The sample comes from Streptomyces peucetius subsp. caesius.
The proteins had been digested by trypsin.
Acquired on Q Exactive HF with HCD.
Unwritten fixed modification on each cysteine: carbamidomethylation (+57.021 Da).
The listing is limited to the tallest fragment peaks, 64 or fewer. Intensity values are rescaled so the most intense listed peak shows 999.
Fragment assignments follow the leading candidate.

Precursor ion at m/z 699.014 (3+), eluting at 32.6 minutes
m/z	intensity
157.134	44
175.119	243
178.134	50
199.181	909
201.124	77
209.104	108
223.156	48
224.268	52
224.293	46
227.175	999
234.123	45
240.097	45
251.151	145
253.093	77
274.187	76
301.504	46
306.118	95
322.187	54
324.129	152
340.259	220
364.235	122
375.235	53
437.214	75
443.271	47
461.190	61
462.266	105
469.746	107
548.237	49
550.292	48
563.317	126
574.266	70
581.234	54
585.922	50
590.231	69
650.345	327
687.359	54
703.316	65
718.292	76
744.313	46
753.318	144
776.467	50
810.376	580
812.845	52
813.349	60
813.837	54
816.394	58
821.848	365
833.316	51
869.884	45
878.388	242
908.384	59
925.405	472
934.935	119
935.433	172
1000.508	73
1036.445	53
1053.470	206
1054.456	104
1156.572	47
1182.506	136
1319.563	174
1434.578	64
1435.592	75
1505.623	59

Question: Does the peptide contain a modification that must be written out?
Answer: Yes, it carries deamidation on N11.

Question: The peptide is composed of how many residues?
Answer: Peptide length = 18 residues.

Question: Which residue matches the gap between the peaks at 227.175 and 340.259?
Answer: Gap of 113.084 observed, consistent with residue mass 113.084 for leucine or isoleucine (L/I).

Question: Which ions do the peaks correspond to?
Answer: y1 +R at 175.12 | y2 +V at 274.19 | y3 +T at 375.24 | y4 +S at 462.27 | y5 +T at 563.32 | y6 +S at 650.35 | y7 +C at 810.38 | y8 +N(deam) at 925.41 | y9 +Q at 1053.47 | y10 +E at 1182.51 | y11 +H at 1319.56 | y13 +AD at 1505.62 | y13²⁺ at 753.32 | y14²⁺ +H at 821.85 | y15²⁺ +L at 878.39 | y16²⁺ +I at 934.94 | b2 +LL at 227.18 | b3 +I at 340.26 | b7 at 776.47 | y8-NH3 at 908.38 | y9-NH3 at 1036.45 | y13-H2O²⁺ at 744.31 | y14-H2O²⁺ at 812.85 | y15-NH3²⁺ at 869.88 | a2 at 199.18 | internal-TV at 201.12 | internal-HA at 209.10 | internal-LH-CO at 223.16 | internal-LH at 251.15 | internal-DH at 253.09 | internal-LHA at 322.19 | internal-HAD at 324.13 | internal-ILH at 364.24 | internal-LHAD at 437.21 | internal-HADH at 461.19 | y14-H2O²⁺ iso1 at 813.35 | y16²⁺ iso1 at 935.43

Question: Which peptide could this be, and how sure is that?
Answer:
1. LLILHADHEQN(deam)CSTSTVR (0.99)